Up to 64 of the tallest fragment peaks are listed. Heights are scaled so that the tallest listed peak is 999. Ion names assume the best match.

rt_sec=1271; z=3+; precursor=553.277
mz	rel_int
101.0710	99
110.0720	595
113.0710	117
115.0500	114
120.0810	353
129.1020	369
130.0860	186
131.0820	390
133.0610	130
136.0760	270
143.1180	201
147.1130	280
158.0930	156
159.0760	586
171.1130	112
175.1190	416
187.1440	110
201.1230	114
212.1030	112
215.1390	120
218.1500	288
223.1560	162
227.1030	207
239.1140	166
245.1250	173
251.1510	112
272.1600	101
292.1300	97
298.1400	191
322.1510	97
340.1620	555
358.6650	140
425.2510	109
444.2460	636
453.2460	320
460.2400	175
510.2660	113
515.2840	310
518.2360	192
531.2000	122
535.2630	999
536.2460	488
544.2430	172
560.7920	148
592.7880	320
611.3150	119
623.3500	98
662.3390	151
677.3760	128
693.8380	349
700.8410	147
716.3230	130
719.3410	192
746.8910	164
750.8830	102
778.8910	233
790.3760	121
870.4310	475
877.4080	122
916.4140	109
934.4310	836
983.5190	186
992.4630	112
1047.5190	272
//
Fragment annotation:
  147.1130 y1
  218.1500 y2
  444.2460 y4
  515.2840 y5
  719.3410 y7
  790.3760 y8
  877.4080 y9
  934.4310 y10
  1047.5190 y11
  592.7880 y12^2
  693.8380 y14^2
  778.8910 y16^2
  159.0760 b2
  272.1600 b3
  611.3150 b6
  129.1020 y1-18
  130.0860 y1-17
  201.1230 y2-17
  870.4310 y10-64
  916.4140 y10-18
  983.5190 y11-64
  560.7920 y12-64^2
  746.8910 y16-64^2
  131.0820 a2
  143.1180 int GI-28
  171.1130 int GI
  187.1440 int IT-28
  215.1390 int IT
  223.1560 int HI-28
  227.1030 int PE
  239.1140 int TH
  251.1510 int HI
  298.1400 int APE
  322.1510 int TTH-18
  340.1620 int TTH
  453.2460 int ITTH
  110.0720 imm. H
Match: TGITTHIGSAGM[Oxidation]APEAK (prob. 99%)
Matched intensity: 65% | Precursor neutral mass: 1656.809 Da

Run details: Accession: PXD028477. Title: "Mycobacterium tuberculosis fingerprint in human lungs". Organisms in this study: Homo sapiens and Mycobacterium tuberculosis H37Rv. Proof-of-concept study testing whether pulmonary tuberculosis can be diagnosed from exhaled breath condensate (EBC) by detecting Mycobacterium tuberculosis lipids, lipoarabinomannan and proteins. Label-free proteomics compared individual EBCs from smear-positive adult TB patients and culture- or smear-positive children with healthy adults, healthy children and adults with bacterial pneumonia, and followed some children during anti-TB treatment. Recorded for this sample: material: exhaled breath condensate; extract: total protein, trypsin digest. The proteins underwent trypsin digestion. The instrument was Q Exactive HF-X.